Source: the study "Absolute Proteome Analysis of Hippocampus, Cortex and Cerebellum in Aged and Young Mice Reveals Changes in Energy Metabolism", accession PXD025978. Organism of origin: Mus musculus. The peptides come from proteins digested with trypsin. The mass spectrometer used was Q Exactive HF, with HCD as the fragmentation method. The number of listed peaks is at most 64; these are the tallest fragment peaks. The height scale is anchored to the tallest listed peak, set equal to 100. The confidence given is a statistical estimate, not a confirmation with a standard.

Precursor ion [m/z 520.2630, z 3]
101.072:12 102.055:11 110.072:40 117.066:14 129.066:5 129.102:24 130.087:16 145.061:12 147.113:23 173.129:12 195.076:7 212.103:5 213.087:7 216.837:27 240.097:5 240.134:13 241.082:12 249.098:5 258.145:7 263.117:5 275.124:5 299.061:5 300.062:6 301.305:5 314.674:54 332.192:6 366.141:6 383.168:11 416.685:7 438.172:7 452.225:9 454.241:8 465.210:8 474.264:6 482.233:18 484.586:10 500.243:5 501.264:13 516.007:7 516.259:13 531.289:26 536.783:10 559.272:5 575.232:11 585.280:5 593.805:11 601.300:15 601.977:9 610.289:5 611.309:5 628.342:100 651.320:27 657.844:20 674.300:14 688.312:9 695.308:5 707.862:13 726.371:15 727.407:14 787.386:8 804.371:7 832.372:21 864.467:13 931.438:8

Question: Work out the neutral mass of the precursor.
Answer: First m/z − 1.00728, then × 3: 1557.767 Da.

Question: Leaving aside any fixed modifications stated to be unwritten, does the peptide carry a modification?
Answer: Modifications to report: none.

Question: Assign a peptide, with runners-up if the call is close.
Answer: GSLDNAHHVPGGGNVK, very strong

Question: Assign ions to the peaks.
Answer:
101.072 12 none
102.055 11 none
110.072 40 imm H
117.066 14 a2
129.066 5 none
129.102 24 y1-H2O
130.087 16 y1-NH3
145.061 12 b2
147.113 23 y1
173.129 12 none
195.076 7 none
212.103 5 internal-PGG
213.087 7 none
216.837 27 none
240.097 5 none
240.134 13 b3-H2O
241.082 12 none
249.098 5 none
258.145 7 b3
263.117 5 none
275.124 5 internal-HH
299.061 5 none
300.062 6 none
301.305 5 none
314.674 54 y7++
332.192 6 none
366.141 6 none
383.168 11 internal-PGGGN
416.685 7 b8++
438.172 7 internal-DNAH
452.225 9 none
454.241 8 none
465.210 8 none
474.264 6 y5
482.233 18 internal-PGGGNV
484.586 10 none
500.243 5 none
501.264 13 y10++
516.007 7 none
516.259 13 none
531.289 26 y6
536.783 10 y11++
559.272 5 none
575.232 11 none
585.280 5 none
593.805 11 y12++
601.300 15 none
601.977 9 none
610.289 5 none
611.309 5 y7-NH3
628.342 100 y7
651.320 27 y13++
657.844 20 none
674.300 14 none
688.312 9 none
695.308 5 b7
707.862 13 y14++
726.371 15 none
727.407 14 y8
787.386 8 none
804.371 7 a8
832.372 21 b8
864.467 13 y9
931.438 8 b9